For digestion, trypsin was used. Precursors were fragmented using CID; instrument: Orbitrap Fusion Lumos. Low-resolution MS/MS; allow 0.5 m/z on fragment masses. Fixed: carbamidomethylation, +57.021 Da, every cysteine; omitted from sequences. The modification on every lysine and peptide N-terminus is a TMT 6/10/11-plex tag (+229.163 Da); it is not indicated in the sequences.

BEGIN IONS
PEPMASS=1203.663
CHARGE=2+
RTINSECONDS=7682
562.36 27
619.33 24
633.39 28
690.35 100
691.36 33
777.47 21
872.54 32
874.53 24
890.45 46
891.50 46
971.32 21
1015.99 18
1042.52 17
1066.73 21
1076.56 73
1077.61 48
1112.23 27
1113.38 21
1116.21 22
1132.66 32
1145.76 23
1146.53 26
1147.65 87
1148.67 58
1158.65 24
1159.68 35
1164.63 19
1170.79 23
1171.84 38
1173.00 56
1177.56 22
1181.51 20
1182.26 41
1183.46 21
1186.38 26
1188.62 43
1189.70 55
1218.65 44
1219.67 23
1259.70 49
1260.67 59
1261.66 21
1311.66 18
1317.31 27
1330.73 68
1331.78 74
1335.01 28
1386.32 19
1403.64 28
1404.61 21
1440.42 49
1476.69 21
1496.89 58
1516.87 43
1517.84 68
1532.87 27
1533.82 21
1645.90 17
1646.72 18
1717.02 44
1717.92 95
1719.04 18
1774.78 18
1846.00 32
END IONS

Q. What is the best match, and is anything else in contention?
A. {"TMLDSLWAAGQELQAWK": "high, 99%"}

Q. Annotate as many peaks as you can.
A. 562.36 is y2, 633.39 is y3, 690.35 is b4, 691.36 is b4 isotope, 777.47 is b5, 872.54 is b6-H2O, 874.53 is y5, 890.45 is b6, 1076.56 is b7, 1077.61 is b7 isotope, 1147.65 is b8, 1148.67 is b8 isotope, 1188.62 is y8, 1218.65 is b9, 1219.67 is b9 isotope, 1259.70 is y9, 1330.73 is y10, 1403.64 is b11, 1404.61 is b11 isotope, 1516.87 is y11, 1532.87 is b12, 1533.82 is b12 isotope, 1645.90 is b13, 1646.72 is b13 isotope, 1717.02 is y13